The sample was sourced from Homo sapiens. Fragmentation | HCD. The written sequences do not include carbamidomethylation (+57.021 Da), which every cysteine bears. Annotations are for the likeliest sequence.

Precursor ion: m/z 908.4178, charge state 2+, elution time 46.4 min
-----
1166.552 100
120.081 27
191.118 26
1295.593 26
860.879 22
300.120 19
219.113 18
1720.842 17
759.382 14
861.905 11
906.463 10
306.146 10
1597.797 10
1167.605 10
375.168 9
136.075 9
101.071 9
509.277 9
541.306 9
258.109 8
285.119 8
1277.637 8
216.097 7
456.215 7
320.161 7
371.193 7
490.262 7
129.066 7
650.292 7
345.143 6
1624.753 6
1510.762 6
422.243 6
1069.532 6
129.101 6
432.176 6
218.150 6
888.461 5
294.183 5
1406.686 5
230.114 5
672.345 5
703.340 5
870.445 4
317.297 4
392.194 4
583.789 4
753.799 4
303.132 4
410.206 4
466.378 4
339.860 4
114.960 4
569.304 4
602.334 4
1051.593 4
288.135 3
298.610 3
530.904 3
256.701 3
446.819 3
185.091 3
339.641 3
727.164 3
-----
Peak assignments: 294.18 -> y2, 422.24 -> y4, 509.28 -> y5, 672.35 -> y6, 759.38 -> y7, 1166.55 -> y10, 583.79 -> y10++, 1295.59 -> y11, 219.11 -> b2, 306.15 -> b3, 650.29 -> b6, 129.10 -> y1-H2O, 703.34 -> y12-H2O++, 288.14 -> b3-H2O, 375.17 -> b4-H2O, 191.12 -> a2, 129.07 -> int. GA, 216.10 -> int. SQ, 230.11 -> int. QE-CO, 258.11 -> int. QE, 285.12 -> int. SSQ-H2O, 303.13 -> int. SSQ, 345.14 -> int. SQE, 432.18 -> int. SSQE, 101.07 -> Imm-Q, 120.08 -> Imm-F, 136.08 -> Imm-Y
Leading candidate: AFSSQEPYFSYSGAFK [99%]
PTMs: none
Formula: C86H114N18O26
Calculated monoisotopic mass: 1814.8152 Da
Precursor error: +3.2 ppm
Matched intensity: 59%
Backbone bonds with an ion: 9 of 15
Protein: Lactotransferrin (LTF, P02788)
Protein positions: 201-216
Taxon: Homo sapiens
Observed mass: 1814.821 Da